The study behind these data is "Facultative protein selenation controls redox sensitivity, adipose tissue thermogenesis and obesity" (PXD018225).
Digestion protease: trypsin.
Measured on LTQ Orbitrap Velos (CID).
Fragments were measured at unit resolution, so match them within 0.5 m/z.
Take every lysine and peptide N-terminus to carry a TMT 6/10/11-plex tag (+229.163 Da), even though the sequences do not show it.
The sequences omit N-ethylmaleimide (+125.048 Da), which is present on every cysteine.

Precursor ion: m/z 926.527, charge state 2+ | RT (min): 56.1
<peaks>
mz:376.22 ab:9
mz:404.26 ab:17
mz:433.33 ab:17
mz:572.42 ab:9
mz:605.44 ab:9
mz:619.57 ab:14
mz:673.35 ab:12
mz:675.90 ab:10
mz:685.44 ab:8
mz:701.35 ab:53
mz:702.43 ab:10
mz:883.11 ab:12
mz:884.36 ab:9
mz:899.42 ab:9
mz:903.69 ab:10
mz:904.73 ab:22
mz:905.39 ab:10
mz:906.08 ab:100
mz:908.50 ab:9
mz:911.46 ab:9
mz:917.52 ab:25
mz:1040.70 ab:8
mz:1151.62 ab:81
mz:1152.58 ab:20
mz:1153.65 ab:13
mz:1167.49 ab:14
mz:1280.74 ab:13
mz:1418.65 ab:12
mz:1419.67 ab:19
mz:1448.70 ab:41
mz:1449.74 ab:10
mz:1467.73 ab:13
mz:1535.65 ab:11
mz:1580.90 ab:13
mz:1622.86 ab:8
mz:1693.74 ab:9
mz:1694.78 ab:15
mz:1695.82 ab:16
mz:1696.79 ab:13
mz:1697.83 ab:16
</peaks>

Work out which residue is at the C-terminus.
The residue is arginine (R).

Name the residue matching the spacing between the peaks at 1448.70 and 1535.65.
Spacing 86.95 -> serine (S), residue mass 87.03.

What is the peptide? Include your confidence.
SSPAEPELNTIVIPR
Assignment confidence: almost certain

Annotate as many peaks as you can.
a2	376.22
b2	404.26
b4	572.42
a5	673.35
b5	701.35
b5 isotope	702.43
a7	899.42
y8-NH3	908.50
precursor-H2O 2+	917.52
b8	1040.70
y10	1151.62
y10 isotope	1152.58
y11	1280.74
y13	1448.70
b12	1467.73
y14	1535.65
b13	1580.90

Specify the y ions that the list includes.
y10, y11, y13 and y14.

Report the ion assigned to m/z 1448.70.
The m/z 1448.70 peak is y13, meaning the last 13 residues (PAEPELNTIVIPR), charge 1+.